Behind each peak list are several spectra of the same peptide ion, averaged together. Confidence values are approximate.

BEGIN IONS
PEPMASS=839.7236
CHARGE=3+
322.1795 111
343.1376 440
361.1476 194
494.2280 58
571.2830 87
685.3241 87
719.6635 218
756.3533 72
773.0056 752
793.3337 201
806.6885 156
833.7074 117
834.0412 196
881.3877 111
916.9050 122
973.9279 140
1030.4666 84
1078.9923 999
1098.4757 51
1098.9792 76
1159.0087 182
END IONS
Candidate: VTC[Carbamidomethyl]PLNADVYSSTTSKPSDGDFR [highly likely]
Theoretical neutral mass: 2516.1489 Da; Matched intensity: 100%; Residues whose order the peaks leave open: D8-K16, P17-D19, G20-D21, F22-R23
Fragment assignments: 1078.9923 = y20++, 773.0056 = y21+++, 343.1376 = b3-H2O, 719.6635 = y20+++, 793.3337 = y7, 834.0412 = precursor-NH3+++, 361.1476 = b3, 1159.0087 = y21++, 806.6885 = y22+++, 973.9279 = y18++, 916.9050 = y17++, 833.7074 = precursor-H2O+++, 322.1795 = y2, 881.3877 = y16++, 571.2830 = b5, 685.3241 = b6, 1030.4666 = y19++, 1098.9792 = b21++ isotope, 756.3533 = b7, 494.2280 = y4, 1098.4757 = b21++

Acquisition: Source organism: Zea mays. The fragmentation method was CID.